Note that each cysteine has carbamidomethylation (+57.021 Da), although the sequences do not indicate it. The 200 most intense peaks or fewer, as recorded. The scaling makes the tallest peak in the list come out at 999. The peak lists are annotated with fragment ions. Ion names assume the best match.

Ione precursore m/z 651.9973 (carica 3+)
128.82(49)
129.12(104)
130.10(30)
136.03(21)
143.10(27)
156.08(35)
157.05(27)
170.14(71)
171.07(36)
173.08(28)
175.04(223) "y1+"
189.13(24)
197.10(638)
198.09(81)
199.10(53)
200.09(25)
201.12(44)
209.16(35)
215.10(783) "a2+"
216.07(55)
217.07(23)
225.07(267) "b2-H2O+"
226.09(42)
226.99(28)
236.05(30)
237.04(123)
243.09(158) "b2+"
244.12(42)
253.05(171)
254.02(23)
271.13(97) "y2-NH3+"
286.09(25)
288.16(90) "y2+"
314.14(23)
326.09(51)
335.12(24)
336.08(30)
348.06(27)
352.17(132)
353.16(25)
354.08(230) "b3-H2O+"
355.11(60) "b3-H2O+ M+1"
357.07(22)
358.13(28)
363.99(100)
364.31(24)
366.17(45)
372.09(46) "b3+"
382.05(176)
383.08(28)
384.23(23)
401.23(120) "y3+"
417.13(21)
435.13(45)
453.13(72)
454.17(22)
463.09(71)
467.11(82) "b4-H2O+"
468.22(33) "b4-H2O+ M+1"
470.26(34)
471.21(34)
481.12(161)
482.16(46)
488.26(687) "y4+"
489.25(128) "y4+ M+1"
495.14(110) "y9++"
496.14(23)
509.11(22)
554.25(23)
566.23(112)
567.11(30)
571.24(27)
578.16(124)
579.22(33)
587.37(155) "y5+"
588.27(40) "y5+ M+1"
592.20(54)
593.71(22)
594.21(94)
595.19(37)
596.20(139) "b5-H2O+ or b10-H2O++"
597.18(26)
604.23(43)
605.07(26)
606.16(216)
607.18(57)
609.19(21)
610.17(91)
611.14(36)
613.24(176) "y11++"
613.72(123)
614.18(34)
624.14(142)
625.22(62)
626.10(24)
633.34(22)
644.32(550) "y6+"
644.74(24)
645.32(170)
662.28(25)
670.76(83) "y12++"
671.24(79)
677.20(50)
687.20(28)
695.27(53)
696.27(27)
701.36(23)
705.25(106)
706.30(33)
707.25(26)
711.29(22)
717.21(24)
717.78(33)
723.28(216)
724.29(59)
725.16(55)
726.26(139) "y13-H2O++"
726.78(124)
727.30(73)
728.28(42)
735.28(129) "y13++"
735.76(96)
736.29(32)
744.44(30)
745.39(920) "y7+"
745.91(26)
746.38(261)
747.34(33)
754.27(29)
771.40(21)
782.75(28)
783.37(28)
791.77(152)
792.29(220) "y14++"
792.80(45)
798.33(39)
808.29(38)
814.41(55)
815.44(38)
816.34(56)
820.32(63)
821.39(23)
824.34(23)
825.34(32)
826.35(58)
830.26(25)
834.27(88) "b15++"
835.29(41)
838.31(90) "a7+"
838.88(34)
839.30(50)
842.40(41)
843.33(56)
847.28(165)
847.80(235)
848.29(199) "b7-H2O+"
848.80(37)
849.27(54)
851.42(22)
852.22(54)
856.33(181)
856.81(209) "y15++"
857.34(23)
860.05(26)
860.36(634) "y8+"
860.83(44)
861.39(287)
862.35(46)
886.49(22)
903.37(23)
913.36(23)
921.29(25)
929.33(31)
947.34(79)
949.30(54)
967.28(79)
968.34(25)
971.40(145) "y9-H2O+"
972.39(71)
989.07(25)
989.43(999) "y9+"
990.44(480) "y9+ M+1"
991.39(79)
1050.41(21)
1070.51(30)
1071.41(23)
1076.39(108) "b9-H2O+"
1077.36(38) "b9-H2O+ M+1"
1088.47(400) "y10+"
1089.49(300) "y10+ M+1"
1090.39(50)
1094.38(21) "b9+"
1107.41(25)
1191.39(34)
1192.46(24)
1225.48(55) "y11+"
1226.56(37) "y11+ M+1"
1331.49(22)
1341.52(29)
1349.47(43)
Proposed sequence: EIELEDHVEN[+0.9840]TGVSLIR - 0.98
Molecular formula: C83H136N22O32; Error: +0.5 ppm; From protein: Chaperonin GroEL 2 (groEL2, Q10WQ4); Taxon: Trichodesmium erythraeum

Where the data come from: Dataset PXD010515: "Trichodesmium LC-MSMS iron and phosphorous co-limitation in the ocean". Source species: Trichodesmium erythraeum IMS101. Sample details: strain: IMS101. Digest: trypsin. Spectra from Orbitrap Fusion. Fragment tolerance: 0.5 m/z.